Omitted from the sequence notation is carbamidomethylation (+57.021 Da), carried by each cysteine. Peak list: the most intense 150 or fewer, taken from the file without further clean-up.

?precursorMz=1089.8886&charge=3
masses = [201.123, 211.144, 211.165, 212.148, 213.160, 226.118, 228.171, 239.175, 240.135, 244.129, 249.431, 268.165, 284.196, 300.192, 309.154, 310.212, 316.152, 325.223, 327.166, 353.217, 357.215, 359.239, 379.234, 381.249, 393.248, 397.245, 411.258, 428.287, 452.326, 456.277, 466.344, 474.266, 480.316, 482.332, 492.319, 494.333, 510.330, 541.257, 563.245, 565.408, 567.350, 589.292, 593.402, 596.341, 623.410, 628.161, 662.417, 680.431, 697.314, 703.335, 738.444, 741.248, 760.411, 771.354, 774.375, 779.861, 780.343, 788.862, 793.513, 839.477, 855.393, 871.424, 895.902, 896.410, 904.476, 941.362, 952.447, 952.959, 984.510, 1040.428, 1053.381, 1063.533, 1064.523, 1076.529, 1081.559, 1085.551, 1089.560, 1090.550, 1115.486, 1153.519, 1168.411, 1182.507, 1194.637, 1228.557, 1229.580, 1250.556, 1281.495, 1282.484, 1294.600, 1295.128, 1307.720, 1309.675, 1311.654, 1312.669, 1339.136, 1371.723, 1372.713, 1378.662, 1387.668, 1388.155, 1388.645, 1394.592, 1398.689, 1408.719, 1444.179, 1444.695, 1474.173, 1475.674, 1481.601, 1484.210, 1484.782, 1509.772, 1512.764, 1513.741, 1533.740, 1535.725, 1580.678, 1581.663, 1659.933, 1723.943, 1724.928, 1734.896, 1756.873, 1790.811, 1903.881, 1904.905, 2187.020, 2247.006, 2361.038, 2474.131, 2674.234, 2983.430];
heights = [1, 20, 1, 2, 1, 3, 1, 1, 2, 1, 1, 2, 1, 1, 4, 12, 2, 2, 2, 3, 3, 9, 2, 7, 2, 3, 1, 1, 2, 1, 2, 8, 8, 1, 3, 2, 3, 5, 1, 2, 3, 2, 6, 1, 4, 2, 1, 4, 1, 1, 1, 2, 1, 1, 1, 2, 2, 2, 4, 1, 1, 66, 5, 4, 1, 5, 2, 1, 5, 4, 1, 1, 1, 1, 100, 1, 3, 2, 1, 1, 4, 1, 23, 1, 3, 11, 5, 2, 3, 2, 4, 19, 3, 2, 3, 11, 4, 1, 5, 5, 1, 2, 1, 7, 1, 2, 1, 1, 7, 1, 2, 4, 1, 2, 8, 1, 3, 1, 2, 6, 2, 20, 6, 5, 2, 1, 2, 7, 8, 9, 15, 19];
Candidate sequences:
- LGIPIVSLLDTNCDPQTVDLPIPANDDAIR with a sodium ion in place of a proton (+21.982 Da); the site is not settled (probable)
Source protein: Small ribosomal subunit protein uS2 (rpsB, B1XQQ1)
Residues: 179-208
Fragment ions: 201.123 (int(SL)), 211.144 (int(IP)), 212.148 (int(IP)+i), 213.160 (int(IV)), 226.118 (int(PQ)), 268.165 (int(GIP)), 284.196 (b3), 300.192 (int(IVS)), 309.154 (int(PQT-18)), 310.212 (int(PIV)), 316.152 (int(TVD)), 327.166 (int(PQT)), 359.239 (y3), 379.234 (int(PIPA)), 381.249 (b4), 397.245 (int(PIVS)), 474.266 (y4), 494.333 (b5), 510.330 (int(PIVSL)), 541.257 (int(PQTVD)), 565.408 (a6), 589.292 (y5), 593.402 (b6), 623.410 (int(PIVSLL)), 662.417 (b7-18), 680.431 (b7), 703.335 (y6), 774.375 (y7), 793.513 (b8), 871.424 (y8), 984.510 (y9), 1063.533 (y10-18), 1064.523 (y10-17), 1081.559 (y10), 1115.486 (y20-17^2), 1194.637 (y11), 1294.600 (y23^2), 1309.675 (y12), 1378.662 (y25-18^2), 1387.668 (y25^2), 1408.719 (y13), 1484.210 (y27-17^2), 1509.772 (y14), 1533.740 (b14), 1734.896 (y16), 2247.006 (y20)

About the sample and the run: The study covers Synechococcus sp. and Picosynechococcus sp. PCC 7002. The sample: strain: PCC 7002; material: cells; medium: A+ medium, 37 °C, continuous light; treatment: biotin-phenol 2.5 mM 30 min then H2O2 10 mM 1 min (APEX2 labelling); extract: streptavidin enrichment of biotinylated proteins, on-bead trypsin digest. Peptides were produced with trypsin as the protease. Acquisition instrument: Q Exactive HF-X. These are deconvoluted peaks, so an ion of higher charge, the precursor included, can appear at its 1+ m/z.